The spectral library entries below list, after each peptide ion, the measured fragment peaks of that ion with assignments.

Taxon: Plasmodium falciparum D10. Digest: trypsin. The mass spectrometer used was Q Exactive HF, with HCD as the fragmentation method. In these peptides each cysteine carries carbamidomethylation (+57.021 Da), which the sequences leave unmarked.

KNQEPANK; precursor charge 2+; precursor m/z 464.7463
	Mz:84.0815, relInt:47, label:imm K-17
	Mz:87.0561, relInt:6, label:imm N
	Mz:88.0400, relInt:6
	Mz:101.1083, relInt:4, label:a_1
	Mz:129.1026, relInt:96, label:y_1-18
	Mz:130.0867, relInt:9, label:y_1-17
	Mz:147.1134, relInt:8, label:y_1
	Mz:151.0844, relInt:6
	Mz:184.1085, relInt:27
	Mz:198.1245, relInt:13
	Mz:208.1082, relInt:4
	Mz:209.0925, relInt:60
	Mz:220.3145, relInt:7
	Mz:220.3419, relInt:7
	Mz:225.1345, relInt:4, label:b_2-18
	Mz:226.1188, relInt:22, label:b_2-17
	Mz:254.1503, relInt:4
	Mz:265.1276, relInt:7
	Mz:327.1674, relInt:9
	Mz:361.0271, relInt:12
	Mz:368.8872, relInt:4
	Mz:378.6814, relInt:5
	Mz:412.7182, relInt:7
	Mz:428.8534, relInt:17
	Mz:433.7219, relInt:5
	Mz:434.2159, relInt:10
	Mz:442.7297, relInt:9
	Mz:446.8662, relInt:16
	Mz:456.2347, relInt:6, label:prec-17(2+)
	Mz:558.2540, relInt:41
	Mz:589.2955, relInt:4
	Mz:642.3184, relInt:4
	Mz:653.3343, relInt:4
	Mz:664.3700, relInt:10
	Mz:668.3388, relInt:9, label:b_6
	Mz:686.3495, relInt:100, label:y_6
	Mz:754.3799, relInt:6
	Mz:756.3507, relInt:5
	Mz:800.3998, relInt:5, label:y_7
	Mz:802.4413, relInt:4
Confidence: probable, 90%

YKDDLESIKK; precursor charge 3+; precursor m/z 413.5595
	Mz:86.0970, relInt:75, label:imm L/I
	Mz:101.0713, relInt:6
	Mz:102.0555, relInt:25, label:imm E
	Mz:110.0718, relInt:14
	Mz:115.0869, relInt:10
	Mz:116.0713, relInt:5
	Mz:119.0495, relInt:5
	Mz:120.0809, relInt:14
	Mz:129.1024, relInt:100, label:y_1-18
	Mz:130.0501, relInt:5
	Mz:130.0866, relInt:11, label:y_1-17
	Mz:136.0758, relInt:52, label:imm Y
	Mz:141.1019, relInt:6
	Mz:143.1179, relInt:10
	Mz:145.0975, relInt:5
	Mz:147.1130, relInt:13, label:y_1
	Mz:155.1180, relInt:5
	Mz:156.0777, relInt:5
	Mz:157.1335, relInt:15
	Mz:169.1338, relInt:9
	Mz:173.1285, relInt:7
	Mz:175.1197, relInt:8
	Mz:187.1076, relInt:17
	Mz:201.1226, relInt:5
	Mz:205.0983, relInt:5
	Mz:217.1381, relInt:5
	Mz:220.0335, relInt:12
	Mz:220.0610, relInt:5
	Mz:226.1555, relInt:5
	Mz:233.1646, relInt:7
	Mz:244.1298, relInt:5
	Mz:244.1653, relInt:6
	Mz:275.2081, relInt:14, label:y_2
	Mz:301.1395, relInt:10
	Mz:368.0712, relInt:9
	Mz:446.2368, relInt:6
	Mz:475.3238, relInt:11, label:y_4
	Mz:522.2176, relInt:8, label:b_4
	Mz:566.3682, relInt:9
	Mz:604.3687, relInt:6, label:y_5
Confidence: confident, 99%

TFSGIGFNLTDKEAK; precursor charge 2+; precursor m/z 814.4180
	Mz:120.0810, relInt:54, label:imm F
	Mz:129.1024, relInt:42, label:y_1-18
	Mz:130.0862, relInt:14, label:y_1-17
	Mz:136.0756, relInt:33
	Mz:137.0599, relInt:10
	Mz:147.1129, relInt:28, label:y_1
	Mz:167.0705, relInt:11
	Mz:175.1196, relInt:30
	Mz:183.0652, relInt:11
	Mz:196.0973, relInt:10
	Mz:200.1402, relInt:9, label:y_2-18
	Mz:201.1232, relInt:9, label:y_2-17
	Mz:210.1124, relInt:13
	Mz:218.1502, relInt:17, label:y_2
	Mz:220.3000, relInt:66
	Mz:220.3221, relInt:18
	Mz:221.1284, relInt:100, label:a_2
	Mz:228.1363, relInt:10, label:internal NL
	Mz:230.1137, relInt:10
	Mz:244.1314, relInt:9, label:internal DK
	Mz:249.1235, relInt:43, label:b_2
	Mz:260.1978, relInt:11
	Mz:319.1414, relInt:10, label:internal GFN
	Mz:327.1233, relInt:25
	Mz:330.1334, relInt:10
	Mz:375.1650, relInt:20, label:b_4-18
	Mz:393.1788, relInt:10, label:b_4
	Mz:475.2869, relInt:21, label:y_4
	Mz:478.2646, relInt:9
	Mz:585.3281, relInt:10
	Mz:590.3124, relInt:12, label:y_5
	Mz:596.3263, relInt:10
	Mz:691.3651, relInt:14, label:y_6
	Mz:804.4388, relInt:9, label:y_7
	Mz:905.4402, relInt:14
	Mz:918.4869, relInt:17, label:y_8
	Mz:1065.5596, relInt:11, label:y_9
	Mz:1122.5813, relInt:53, label:y_10
	Mz:1292.6615, relInt:9, label:y_12
	Mz:1379.7291, relInt:23, label:y_13
Confidence: confident, 99%